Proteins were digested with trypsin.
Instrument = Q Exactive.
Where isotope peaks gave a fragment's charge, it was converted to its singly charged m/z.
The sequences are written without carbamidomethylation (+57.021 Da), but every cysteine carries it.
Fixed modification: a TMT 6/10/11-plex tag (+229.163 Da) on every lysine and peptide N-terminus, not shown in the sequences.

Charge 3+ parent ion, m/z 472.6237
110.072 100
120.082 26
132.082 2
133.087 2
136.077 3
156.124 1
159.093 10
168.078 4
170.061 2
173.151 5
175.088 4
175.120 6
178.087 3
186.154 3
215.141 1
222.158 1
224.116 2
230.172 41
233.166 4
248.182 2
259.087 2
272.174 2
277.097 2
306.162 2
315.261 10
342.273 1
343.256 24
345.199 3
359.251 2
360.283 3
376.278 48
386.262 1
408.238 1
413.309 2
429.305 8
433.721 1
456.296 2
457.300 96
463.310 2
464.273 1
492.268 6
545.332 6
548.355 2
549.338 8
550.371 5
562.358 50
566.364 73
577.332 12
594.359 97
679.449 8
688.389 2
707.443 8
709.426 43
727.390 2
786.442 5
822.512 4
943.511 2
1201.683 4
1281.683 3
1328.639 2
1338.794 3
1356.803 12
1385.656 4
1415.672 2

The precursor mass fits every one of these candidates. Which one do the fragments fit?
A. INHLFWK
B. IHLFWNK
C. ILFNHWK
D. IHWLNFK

Candidate A.

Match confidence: 99%
Annotated peaks:
m/z 110.072: immonium H
m/z 594.359: b3
m/z 457.300: b2
m/z 566.364: a3
m/z 562.358: y2
m/z 376.278: y1
m/z 709.426: y3
m/z 230.172: intact tag
m/z 120.082: immonium F
m/z 343.256: b1
m/z 577.332: b3-17
m/z 315.261: a1
m/z 159.093: immonium W
m/z 707.443: b4
m/z 679.449: a4
m/z 429.305: a2
m/z 545.332: y2-17
m/z 822.512: y4
m/z 359.251: y1-17